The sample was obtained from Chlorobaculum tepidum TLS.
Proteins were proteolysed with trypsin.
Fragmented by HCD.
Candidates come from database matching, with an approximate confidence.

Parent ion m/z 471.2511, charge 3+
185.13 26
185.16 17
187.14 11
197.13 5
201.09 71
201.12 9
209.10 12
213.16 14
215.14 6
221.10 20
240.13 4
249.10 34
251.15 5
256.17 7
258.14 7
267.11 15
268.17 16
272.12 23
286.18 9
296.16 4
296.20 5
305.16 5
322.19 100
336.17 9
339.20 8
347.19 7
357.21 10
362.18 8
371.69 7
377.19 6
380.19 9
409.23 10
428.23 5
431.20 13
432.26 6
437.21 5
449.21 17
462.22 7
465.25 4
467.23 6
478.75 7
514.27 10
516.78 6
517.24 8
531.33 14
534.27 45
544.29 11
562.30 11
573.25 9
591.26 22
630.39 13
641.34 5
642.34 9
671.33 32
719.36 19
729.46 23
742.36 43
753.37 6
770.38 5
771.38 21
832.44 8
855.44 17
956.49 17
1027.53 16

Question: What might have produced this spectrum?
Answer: AEALATIAHPDFR - 0.99

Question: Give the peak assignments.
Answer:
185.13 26 int. AL
185.16 17 ?
187.14 11 int. TI-28
197.13 5 int. TI-18
201.09 71 b2
201.12 9 ?
209.10 12 int. AH
213.16 14 ?
215.14 6 int. TI
221.10 20 ?
240.13 4 ?
249.10 34 ?
251.15 5 ?
256.17 7 int. ALA
258.14 7 ?
267.11 15 ?
268.17 16 int. LAT-18
272.12 23 b3
286.18 9 int. LAT
296.16 4 ?
296.20 5 ?
305.16 5 y2-17
322.19 100 y2
336.17 9 y5(2+)
339.20 8 ?
347.19 7 ?
357.21 10 int. ALAT
362.18 8 ?
371.69 7 y6(2+)
377.19 6 ?
380.19 9 ?
409.23 10 ?
428.23 5 y7(2+)
431.20 13 ?
432.26 6 ?
437.21 5 y3
449.21 17 ?
462.22 7 ?
465.25 4 precursor-18(3+)
467.23 6 ?
478.75 7 y8(2+)
514.27 10 y9(2+)
516.78 6 ?
517.24 8 y4-17
531.33 14 ?
534.27 45 y4
544.29 11 ?
562.30 11 y10-17(2+)
573.25 9 ?
591.26 22 ?
630.39 13 ?
641.34 5 ?
642.34 9 ?
671.33 32 y5
719.36 19 ?
729.46 23 ?
742.36 43 y6
753.37 6 ?
770.38 5 ?
771.38 21 ?
832.44 8 ?
855.44 17 y7
956.49 17 y8
1027.53 16 y9
Likely interfering peptide: IVVVVGSIR, 2+, precursor 471.31. Ions: b2 213.16, y4 432.26, y5 531.33, y6 630.39, y7 729.46